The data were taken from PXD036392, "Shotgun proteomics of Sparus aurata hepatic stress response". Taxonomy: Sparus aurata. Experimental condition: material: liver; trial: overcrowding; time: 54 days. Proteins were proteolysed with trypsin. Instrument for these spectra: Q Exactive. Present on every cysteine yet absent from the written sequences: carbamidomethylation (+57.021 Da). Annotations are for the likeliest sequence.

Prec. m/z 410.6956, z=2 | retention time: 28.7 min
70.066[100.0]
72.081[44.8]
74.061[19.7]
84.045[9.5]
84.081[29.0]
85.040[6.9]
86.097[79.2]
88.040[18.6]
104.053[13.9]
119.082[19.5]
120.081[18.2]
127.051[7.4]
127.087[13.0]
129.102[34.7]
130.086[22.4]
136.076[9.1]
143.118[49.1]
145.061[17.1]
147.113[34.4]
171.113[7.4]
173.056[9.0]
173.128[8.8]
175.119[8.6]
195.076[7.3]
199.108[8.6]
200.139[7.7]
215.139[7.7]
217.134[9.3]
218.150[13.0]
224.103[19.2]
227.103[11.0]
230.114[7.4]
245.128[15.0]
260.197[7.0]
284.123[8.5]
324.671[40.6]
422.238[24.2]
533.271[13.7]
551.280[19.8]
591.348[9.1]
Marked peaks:
mz,ion
147.113,y1 +K
218.150,y2 +A
422.238,y4 +GF
551.280,y5 +E
324.671,y6 2+ +P
173.056,b2 +DG
129.102,y1-H2O
130.086,y1-NH3
200.139,y2-H2O
533.271,y5-H2O
88.040,a1
145.061,a2
199.108,internal PE-CO
227.103,internal PE
284.123,internal GPE
70.066,P immonium
84.045,E-H2O immonium
84.081,K-NH3 immonium
120.081,F immonium
Proposed peptide: DGPEGFAK (0.99)
Formula: C36H53N9O13; Monoisotopic mass: 819.3763 Da; Precursor mass error: +0.4 ppm; Share of listed intensity explained: 54%; Bond coverage: 5 of 7; Source protein: Pyruvate carboxylase (PC, A0A671YZ76); Species: Sparus aurata; Precursor neutral mass: 819.377 Da; Residues whose order the peaks leave open: D1-G2, G5-F6